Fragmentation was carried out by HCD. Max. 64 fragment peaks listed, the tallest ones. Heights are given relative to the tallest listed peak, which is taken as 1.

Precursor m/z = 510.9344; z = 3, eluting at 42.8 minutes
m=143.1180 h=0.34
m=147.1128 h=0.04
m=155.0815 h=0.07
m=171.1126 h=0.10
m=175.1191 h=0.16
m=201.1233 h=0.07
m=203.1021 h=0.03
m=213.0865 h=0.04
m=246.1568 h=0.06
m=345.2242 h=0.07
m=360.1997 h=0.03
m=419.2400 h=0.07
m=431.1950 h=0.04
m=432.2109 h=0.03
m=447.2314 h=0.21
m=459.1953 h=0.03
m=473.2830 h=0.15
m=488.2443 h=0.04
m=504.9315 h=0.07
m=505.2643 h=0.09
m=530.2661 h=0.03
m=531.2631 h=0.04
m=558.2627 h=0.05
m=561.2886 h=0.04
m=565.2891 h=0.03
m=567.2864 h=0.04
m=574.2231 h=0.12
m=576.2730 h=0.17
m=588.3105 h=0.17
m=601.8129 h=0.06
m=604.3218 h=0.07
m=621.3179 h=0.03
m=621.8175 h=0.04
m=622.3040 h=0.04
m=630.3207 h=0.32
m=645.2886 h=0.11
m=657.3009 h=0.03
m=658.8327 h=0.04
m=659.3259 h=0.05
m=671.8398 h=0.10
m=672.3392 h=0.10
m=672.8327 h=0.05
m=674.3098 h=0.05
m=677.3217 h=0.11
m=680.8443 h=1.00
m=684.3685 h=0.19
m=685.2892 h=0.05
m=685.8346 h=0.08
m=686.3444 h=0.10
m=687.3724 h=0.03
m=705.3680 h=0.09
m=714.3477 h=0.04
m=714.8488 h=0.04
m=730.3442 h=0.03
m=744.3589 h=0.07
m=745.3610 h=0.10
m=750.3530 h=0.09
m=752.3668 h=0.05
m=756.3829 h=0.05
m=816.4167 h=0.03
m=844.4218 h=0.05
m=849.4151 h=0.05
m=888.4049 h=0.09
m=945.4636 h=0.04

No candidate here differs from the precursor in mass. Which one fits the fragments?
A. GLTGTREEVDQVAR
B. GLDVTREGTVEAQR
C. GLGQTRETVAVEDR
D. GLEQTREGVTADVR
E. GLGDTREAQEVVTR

Candidate A, GLTGTREEVDQVAR. The b and y ions that match come to 13 for A, 3 for B, 5 for C, 4 for D and 3 for E.

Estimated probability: 0.99
Fragment matches: 143.1180: a2; 171.1126: b2; 175.1191: y1; 246.1568: y2; 345.2242: y3; 473.2830: y4; 504.9315: prec-H2O^3; 505.2643: prec-H2O^3 iso1; 588.3105: y5; 601.8129: y10^2; 621.3179: y11-H2O^2; 621.8175: y11-H2O^2 iso1; 630.3207: y11^2; 671.8398: y12-H2O^2; 672.3392: y12-H2O^2 iso1; 680.8443: y12^2; 687.3724: y6; 816.4167: y7; 844.4218: b8; 945.4636: y8